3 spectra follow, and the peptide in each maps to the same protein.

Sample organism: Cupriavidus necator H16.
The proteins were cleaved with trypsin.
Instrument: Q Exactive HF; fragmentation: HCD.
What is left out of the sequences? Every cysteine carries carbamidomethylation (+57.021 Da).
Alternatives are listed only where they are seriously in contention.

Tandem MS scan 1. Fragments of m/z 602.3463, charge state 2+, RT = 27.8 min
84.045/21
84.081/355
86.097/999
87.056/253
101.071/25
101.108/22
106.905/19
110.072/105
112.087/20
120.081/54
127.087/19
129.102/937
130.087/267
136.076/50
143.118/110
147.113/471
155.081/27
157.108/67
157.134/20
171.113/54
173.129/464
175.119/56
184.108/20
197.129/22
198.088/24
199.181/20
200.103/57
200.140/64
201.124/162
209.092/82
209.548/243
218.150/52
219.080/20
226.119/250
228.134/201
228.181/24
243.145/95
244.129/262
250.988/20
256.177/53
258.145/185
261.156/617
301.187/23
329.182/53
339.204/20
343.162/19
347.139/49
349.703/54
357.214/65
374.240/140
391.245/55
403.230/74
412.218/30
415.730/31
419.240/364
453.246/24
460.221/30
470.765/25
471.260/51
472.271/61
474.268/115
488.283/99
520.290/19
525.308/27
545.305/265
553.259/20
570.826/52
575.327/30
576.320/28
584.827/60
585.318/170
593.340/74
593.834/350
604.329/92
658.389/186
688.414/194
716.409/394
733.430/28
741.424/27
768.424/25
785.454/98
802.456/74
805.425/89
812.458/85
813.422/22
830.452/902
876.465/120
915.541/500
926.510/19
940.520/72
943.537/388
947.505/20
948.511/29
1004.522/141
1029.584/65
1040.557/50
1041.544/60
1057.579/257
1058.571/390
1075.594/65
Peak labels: 84.081 = K-NH3 immonium, 86.097 = L/I immonium, 87.056 = N immonium, 101.108 = K immonium, 112.087 = R-NH3 immonium, 129.102 = y1-H2O, 130.087 = y1-NH3, 136.076 = Y immonium, 147.113 = y1, 200.140 = IN-CO internal, 228.134 = IN internal, 228.181 = a2, 243.145 = y2-H2O, 244.129 = y2-NH3, 256.177 = b2, 261.156 = y2, 301.187 = y5^2, 349.703 = b6-H2O^2, 357.214 = y3-NH3, 374.240 = y3, 391.245 = a3, 412.218 = PSIN internal, 415.730 = b7^2, 419.240 = b3, 471.260 = y4-NH3, 472.271 = b8^2, 488.283 = y4, 520.290 = b9-H2O^2, 585.318 = b5-H2O, 593.340 = precursor-H2O^2, 593.834 = precursor-NH3^2, 688.414 = a6, 716.409 = b6, 768.424 = y7-NH3, 785.454 = y7, 802.456 = a7, 813.422 = b7-NH3, 830.452 = b7, 915.541 = a8, 926.510 = b8-NH3, 943.537 = b8, 948.511 = y8, 1029.584 = a9, 1040.557 = b9-NH3, 1057.579 = b9
Putative IDs:
* RVYPSINLNK (99%)
Probable second peptide in the scan: SLGAAM[+15.9949]IAAGQAK/2 at m/z 602.82, with 201.124 = b2, 218.150 = y2, 258.145 = b3, 329.182 = b4, 403.230 = y4, 474.268 = y5, 545.305 = y6, 658.389 = y7, 805.425 = y8, 876.465 = y9, 947.505 = y10, 1004.522 = y11

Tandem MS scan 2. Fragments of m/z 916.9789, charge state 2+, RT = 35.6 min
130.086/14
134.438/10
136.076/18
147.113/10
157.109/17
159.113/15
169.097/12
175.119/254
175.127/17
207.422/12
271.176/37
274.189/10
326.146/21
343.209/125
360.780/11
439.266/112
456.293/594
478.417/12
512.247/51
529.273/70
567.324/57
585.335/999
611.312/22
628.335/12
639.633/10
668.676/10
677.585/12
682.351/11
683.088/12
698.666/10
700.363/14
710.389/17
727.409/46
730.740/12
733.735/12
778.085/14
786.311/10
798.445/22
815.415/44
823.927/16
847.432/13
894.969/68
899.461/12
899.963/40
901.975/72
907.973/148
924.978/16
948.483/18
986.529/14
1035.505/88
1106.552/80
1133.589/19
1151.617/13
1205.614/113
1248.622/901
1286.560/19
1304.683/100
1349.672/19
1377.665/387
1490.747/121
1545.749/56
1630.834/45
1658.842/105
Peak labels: 157.109 = y1-H2O, 159.113 = a2, 169.097 = b2-H2O, 175.119 = y1, 271.176 = y2-NH3, 343.209 = b3, 439.266 = y4-NH3, 456.293 = y4, 512.247 = b5-NH3, 529.273 = b5, 567.324 = y5-H2O, 585.335 = y5, 611.312 = b6-NH3, 628.335 = b6, 682.351 = y6-H2O, 700.363 = y6, 710.389 = b7-NH3, 727.409 = b7, 798.445 = b8, 815.415 = y15-NH3^2, 823.927 = y15^2, 847.432 = y7, 907.973 = precursor-H2O^2, 948.483 = y8, 986.529 = b10, 1035.505 = y9, 1106.552 = y10, 1133.589 = b11, 1205.614 = y11, 1248.622 = b12, 1304.683 = y12, 1349.672 = a13, 1377.665 = b13, 1490.747 = y14, 1545.749 = b15, 1630.834 = a16, 1658.842 = b16
Putative IDs:
* SVRGEVVASTFDEPAIR (99%)

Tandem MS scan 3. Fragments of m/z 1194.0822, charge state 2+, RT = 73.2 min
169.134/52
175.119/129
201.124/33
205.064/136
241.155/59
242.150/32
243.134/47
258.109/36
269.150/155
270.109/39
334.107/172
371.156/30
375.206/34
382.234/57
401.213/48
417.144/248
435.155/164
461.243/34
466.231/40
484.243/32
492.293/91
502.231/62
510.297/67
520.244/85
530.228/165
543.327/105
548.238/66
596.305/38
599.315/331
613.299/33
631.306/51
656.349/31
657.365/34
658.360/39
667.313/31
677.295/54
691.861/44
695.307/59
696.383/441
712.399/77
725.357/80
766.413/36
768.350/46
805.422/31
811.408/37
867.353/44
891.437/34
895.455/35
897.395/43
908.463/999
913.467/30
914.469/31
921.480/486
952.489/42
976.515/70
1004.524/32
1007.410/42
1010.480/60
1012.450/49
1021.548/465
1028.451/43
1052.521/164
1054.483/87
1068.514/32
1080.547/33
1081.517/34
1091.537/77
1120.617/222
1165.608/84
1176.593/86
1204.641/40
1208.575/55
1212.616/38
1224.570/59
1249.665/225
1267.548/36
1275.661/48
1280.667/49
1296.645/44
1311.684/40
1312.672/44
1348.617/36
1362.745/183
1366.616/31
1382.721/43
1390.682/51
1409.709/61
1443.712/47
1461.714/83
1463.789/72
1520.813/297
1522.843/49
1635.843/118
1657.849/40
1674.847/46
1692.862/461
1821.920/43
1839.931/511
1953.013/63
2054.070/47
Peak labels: 175.119 = y1, 205.064 = b2, 243.134 = LE internal, 270.109 = b3-CH4SO, 334.107 = b3, 371.156 = b4-CH4SO, 417.144 = b4-H2O, 435.155 = b4, 484.243 = b5-CH4SO, 492.293 = y4, 520.244 = a5, 530.228 = b5-H2O, 548.238 = b5, 631.306 = b6-CH4SO, 667.313 = a6, 677.295 = b6-H2O, 695.307 = b6, 696.383 = y6, 811.408 = y7, 867.353 = b8, 891.437 = y8-NH3, 908.463 = y8, 1004.524 = y9-NH3, 1007.410 = b10-H2O, 1021.548 = y9, 1120.617 = y10, 1249.665 = y11, 1267.548 = b12, 1348.617 = b13-H2O, 1362.745 = y12, 1366.616 = b13, 1463.789 = y13, 1520.813 = y14, 1635.843 = y15, 1674.847 = y16-H2O, 1692.862 = y16, 1821.920 = y17-H2O, 1839.931 = y17, 1953.013 = y18, 2054.070 = y19
Putative IDs:
* M[+15.9949]GETIFGDGTLEVLPDGFGFLR (99%)

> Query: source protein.
Transcription termination factor Rho (rho, A0AAE5ZEC5).

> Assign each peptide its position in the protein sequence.
MGETIFGDGTLEVLPDGFGFLR (45-66), SVRGEVVASTFDEPAIR (222-238), RVYPSINLNK (353-362).

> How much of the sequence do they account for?
12%, that is 49 of 420 residues.